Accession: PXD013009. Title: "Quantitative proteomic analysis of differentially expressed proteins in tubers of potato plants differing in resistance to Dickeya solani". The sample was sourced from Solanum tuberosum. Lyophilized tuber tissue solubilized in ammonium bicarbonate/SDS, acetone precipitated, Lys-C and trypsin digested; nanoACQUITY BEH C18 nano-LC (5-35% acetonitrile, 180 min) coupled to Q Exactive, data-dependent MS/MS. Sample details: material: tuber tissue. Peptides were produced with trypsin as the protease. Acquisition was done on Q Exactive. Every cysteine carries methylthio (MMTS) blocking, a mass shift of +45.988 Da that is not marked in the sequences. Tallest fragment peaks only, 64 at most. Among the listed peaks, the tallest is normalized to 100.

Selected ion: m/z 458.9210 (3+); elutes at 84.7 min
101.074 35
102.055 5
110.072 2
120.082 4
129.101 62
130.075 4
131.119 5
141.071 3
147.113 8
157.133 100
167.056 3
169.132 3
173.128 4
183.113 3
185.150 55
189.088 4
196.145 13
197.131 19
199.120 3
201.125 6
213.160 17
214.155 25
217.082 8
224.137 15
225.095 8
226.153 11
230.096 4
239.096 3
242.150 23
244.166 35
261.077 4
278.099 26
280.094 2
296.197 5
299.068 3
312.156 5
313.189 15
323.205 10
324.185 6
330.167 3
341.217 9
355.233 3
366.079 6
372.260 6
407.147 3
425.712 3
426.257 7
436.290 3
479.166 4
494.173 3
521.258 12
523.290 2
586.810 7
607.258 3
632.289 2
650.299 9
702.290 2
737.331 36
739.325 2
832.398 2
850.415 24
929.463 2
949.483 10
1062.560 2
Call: ALQLVLSECKPK (near certain)
PTMs: only the fixed ones | Theoretical neutral mass: 1373.7411 Da | Mass error: +0.1 ppm | Bond coverage: 9 of 11 | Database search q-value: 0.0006 | Observed mass: 1373.741 Da | Order taken from the database: A1-Q3
Fragment ions: imm. E (102.055); y1-18 (129.101); y1 (147.113); a2 (157.133); y2-18 (226.153); y2 (244.166); LSE-18 internal (312.156); b3 (313.189); LSE internal (330.167); QLV internal (341.217); y3-17 (355.233); SEC internal (366.079); y3 (372.260); y7^2 (425.712); LSEC internal (479.166); SECK internal (494.173); y4 (521.258); y10-18^2 (586.810); y5-18 (632.289); y5 (650.299); y6 (737.331); y7-18 (832.398); y7 (850.415); y8 (949.483); y9 (1062.560)